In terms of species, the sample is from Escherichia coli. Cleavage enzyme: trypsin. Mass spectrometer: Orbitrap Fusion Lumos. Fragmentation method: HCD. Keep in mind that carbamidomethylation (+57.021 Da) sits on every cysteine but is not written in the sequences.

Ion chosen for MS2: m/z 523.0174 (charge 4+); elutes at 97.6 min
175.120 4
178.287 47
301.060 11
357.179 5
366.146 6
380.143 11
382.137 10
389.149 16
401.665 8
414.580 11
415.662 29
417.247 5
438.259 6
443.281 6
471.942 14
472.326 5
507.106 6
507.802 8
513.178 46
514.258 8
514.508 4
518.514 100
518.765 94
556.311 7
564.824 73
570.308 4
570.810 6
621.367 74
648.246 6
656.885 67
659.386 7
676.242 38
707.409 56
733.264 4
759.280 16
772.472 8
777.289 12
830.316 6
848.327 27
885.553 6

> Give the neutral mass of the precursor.
2088.040 Da, the result of (m/z minus 1.00728) times 4.

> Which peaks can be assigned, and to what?
175.120 (y1), 417.247 (y3), 659.386 (y5), 772.472 (y6), 885.553 (y7), 443.281 (y7++), 507.802 (y8++), 564.824 (y9++), 621.367 (y10++), 414.580 (y10+++), 656.885 (y11++), 438.259 (y11+++), 707.409 (y12++), 471.942 (y12+++), 382.137 (b3), 513.178 (b4), 676.242 (b5), 777.289 (b6), 389.149 (b6++), 848.327 (b7), 556.311 (y9-NH3++), 759.280 (b6-H2O), 380.143 (b6-H2O++), 830.316 (b7-H2O), 415.662 (b7-H2O++), 648.246 (a5), 518.514 (parent-H2O++++), 518.765 (parent-NH3++++), 357.179 (int. INE)

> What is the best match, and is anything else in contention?
HEDMYTAINELINKLER (confidence 99%)

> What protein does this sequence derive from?
Ribosome-associated factor Y (yfiA, P0AD51), residues 67 to 83.

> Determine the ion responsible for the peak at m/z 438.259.
That's y11+++ at m/z 438.259, in other words the last 11 residues (AINELINKLER), charge 3+.

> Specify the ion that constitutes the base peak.
Peak at m/z 518.514, assigned parent-H2O++++: the whole peptide after loss of water.

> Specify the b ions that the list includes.
b3, b4, b5, b6 and b7.